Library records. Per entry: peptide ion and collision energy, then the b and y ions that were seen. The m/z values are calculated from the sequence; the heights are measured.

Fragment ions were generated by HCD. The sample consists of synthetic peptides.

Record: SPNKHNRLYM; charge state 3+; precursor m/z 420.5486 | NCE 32
<mz>150.06</mz><i>60.01</i> y1
<mz>185.09</mz><i>21.00</i> b2
<mz>313.12</mz><i>18.99</i> y2
<mz>417.21</mz><i>33.01</i> y6++
<mz>417.72</mz><i>31.01</i> b7++
<mz>474.26</mz><i>9.00</i> b8++
<mz>481.26</mz><i>16.00</i> y7++
<mz>538.28</mz><i>54.00</i> y8++
<mz>555.79</mz><i>12.00</i> b9++
<mz>582.31</mz><i>17.00</i> y4
<mz>586.80</mz><i>46.00</i> y9++
<mz>696.35</mz><i>93.02</i> y5
<mz>833.41</mz><i>100.00</i> y6
<mz>961.50</mz><i>16.00</i> y7
<mz>1075.55</mz><i>9.00</i> y8

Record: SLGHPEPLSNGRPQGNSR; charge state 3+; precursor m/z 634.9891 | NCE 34
<mz>175.12</mz><i>7.95</i> y1
<mz>201.12</mz><i>2.93</i> b2
<mz>258.14</mz><i>2.29</i> b3
<mz>395.20</mz><i>13.61</i> b4
<mz>641.83</mz><i>20.68</i> y12++
<mz>658.33</mz><i>3.35</i> y6
<mz>706.36</mz><i>5.22</i> y13++
<mz>754.88</mz><i>100.00</i> y14++
<mz>823.41</mz><i>2.89</i> y15++
<mz>851.92</mz><i>4.35</i> y16++

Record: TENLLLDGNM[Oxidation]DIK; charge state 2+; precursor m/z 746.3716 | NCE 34
<mz>147.11</mz><i>100.00</i> y1
<mz>231.10</mz><i>16.47</i> b2
<mz>345.14</mz><i>11.29</i> b3
<mz>458.22</mz><i>5.95</i> b4
<mz>571.31</mz><i>12.28</i> b5
<mz>684.39</mz><i>15.66</i> b6

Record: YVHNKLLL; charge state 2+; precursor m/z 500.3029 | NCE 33
<mz>132.10</mz><i>23.00</i> y1
<mz>245.19</mz><i>36.01</i> y2
<mz>263.14</mz><i>16.00</i> b2
<mz>321.67</mz><i>4.00</i> b5++
<mz>369.24</mz><i>100.00</i> y6++
<mz>378.21</mz><i>29.00</i> b6++
<mz>400.20</mz><i>30.00</i> b3
<mz>418.77</mz><i>25.00</i> y7++
<mz>434.76</mz><i>23.00</i> b7++
<mz>486.36</mz><i>9.00</i> y4
<mz>514.24</mz><i>14.00</i> b4
<mz>600.41</mz><i>18.99</i> y5
<mz>642.34</mz><i>25.00</i> b5
<mz>737.47</mz><i>42.99</i> y6
<mz>755.42</mz><i>41.99</i> b6
<mz>836.54</mz><i>3.00</i> y7
<mz>868.50</mz><i>9.00</i> b7

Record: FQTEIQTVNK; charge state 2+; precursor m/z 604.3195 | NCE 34
<mz>147.11</mz><i>29.03</i> y1
<mz>261.16</mz><i>34.28</i> y2
<mz>276.13</mz><i>59.91</i> b2
<mz>360.22</mz><i>16.72</i> y3
<mz>377.18</mz><i>7.76</i> b3
<mz>461.27</mz><i>34.79</i> y4
<mz>506.22</mz><i>7.21</i> b4
<mz>589.33</mz><i>23.32</i> y5
<mz>702.41</mz><i>27.66</i> y6
<mz>831.46</mz><i>19.98</i> y7
<mz>932.50</mz><i>100.00</i> y8
<mz>1060.56</mz><i>3.23</i> y9

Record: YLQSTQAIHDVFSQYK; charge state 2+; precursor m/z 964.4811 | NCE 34
<mz>147.11</mz><i>11.43</i> y1
<mz>277.15</mz><i>7.26</i> b2
<mz>310.18</mz><i>6.32</i> y2
<mz>405.21</mz><i>5.49</i> b3
<mz>525.27</mz><i>9.39</i> y4
<mz>672.34</mz><i>5.28</i> y5
<mz>771.40</mz><i>100.00</i> y6
<mz>792.39</mz><i>5.19</i> b7
<mz>826.41</mz><i>3.96</i> y14++
<mz>886.43</mz><i>9.44</i> y7
<mz>1023.49</mz><i>19.75</i> y8
<mz>1136.57</mz><i>8.74</i> y9
<mz>1207.61</mz><i>6.70</i> y10
<mz>1256.63</mz><i>3.75</i> b11
<mz>1403.70</mz><i>4.78</i> b12
<mz>1436.72</mz><i>5.01</i> y12
<mz>1523.75</mz><i>6.64</i> y13

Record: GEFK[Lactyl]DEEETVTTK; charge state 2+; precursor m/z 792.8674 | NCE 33
<mz>147.11</mz><i>14.97</i> y1
<mz>187.07</mz><i>19.26</i> b2
<mz>248.16</mz><i>13.94</i> y2
<mz>334.14</mz><i>8.63</i> b3
<mz>349.21</mz><i>42.21</i> y3
<mz>448.28</mz><i>14.49</i> y4
<mz>534.26</mz><i>4.68</i> b4
<mz>549.32</mz><i>15.77</i> y5
<mz>626.30</mz><i>9.97</i> y10++
<mz>649.28</mz><i>1.39</i> b5
<mz>678.37</mz><i>14.81</i> y6
<mz>699.84</mz><i>10.52</i> y11++
<mz>807.41</mz><i>14.47</i> y7
<mz>936.45</mz><i>27.49</i> y8
<mz>1051.48</mz><i>100.00</i> y9
<mz>1251.60</mz><i>29.05</i> y10
<mz>1398.66</mz><i>8.36</i> y11

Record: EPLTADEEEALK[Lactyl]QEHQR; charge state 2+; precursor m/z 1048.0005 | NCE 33
<mz>175.12</mz><i>53.76</i> y1
<mz>227.10</mz><i>27.71</i> b2
<mz>303.18</mz><i>41.82</i> y2
<mz>440.24</mz><i>53.76</i> y3
<mz>441.23</mz><i>16.70</i> b4
<mz>569.28</mz><i>47.95</i> y4
<mz>697.34</mz><i>83.45</i> y5
<mz>897.45</mz><i>100.00</i> y6
<mz>983.48</mz><i>29.76</i> y16++
<mz>1010.54</mz><i>93.46</i> y7
<mz>1081.57</mz><i>84.28</i> y8
<mz>1210.62</mz><i>63.28</i> y9
<mz>1339.66</mz><i>62.06</i> y10
<mz>1468.70</mz><i>39.65</i> y11
<mz>1583.73</mz><i>70.17</i> y12
<mz>1654.77</mz><i>36.65</i> y13
<mz>1655.76</mz><i>50.29</i> b14
<mz>1755.81</mz><i>27.00</i> y14

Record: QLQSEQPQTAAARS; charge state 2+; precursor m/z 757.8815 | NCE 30
<mz>242.15</mz><i>11.00</i> b2
<mz>262.15</mz><i>5.00</i> y2
<mz>333.19</mz><i>5.00</i> y3
<mz>370.21</mz><i>12.00</i> b3
<mz>401.21</mz><i>5.00</i> y8++
<mz>404.23</mz><i>13.00</i> y4
<mz>475.26</mz><i>12.00</i> y5
<mz>576.31</mz><i>7.00</i> y6
<mz>586.28</mz><i>5.00</i> b5
<mz>714.34</mz><i>6.00</i> b6
<mz>801.42</mz><i>100.00</i> y8
<mz>929.48</mz><i>30.00</i> y9
<mz>1058.52</mz><i>9.00</i> y10
<mz>1145.55</mz><i>29.00</i> y11
<mz>1273.61</mz><i>22.00</i> y12

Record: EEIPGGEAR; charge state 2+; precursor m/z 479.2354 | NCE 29
<mz>175.12</mz><i>2.00</i> y1
<mz>246.16</mz><i>4.00</i> y2
<mz>259.09</mz><i>39.99</i> b2
<mz>293.65</mz><i>58.98</i> y6++
<mz>350.19</mz><i>4.00</i> y7++
<mz>372.18</mz><i>3.00</i> b3
<mz>432.22</mz><i>2.00</i> y4
<mz>489.24</mz><i>12.00</i> y5
<mz>586.29</mz><i>100.00</i> y6
<mz>699.38</mz><i>8.00</i> y7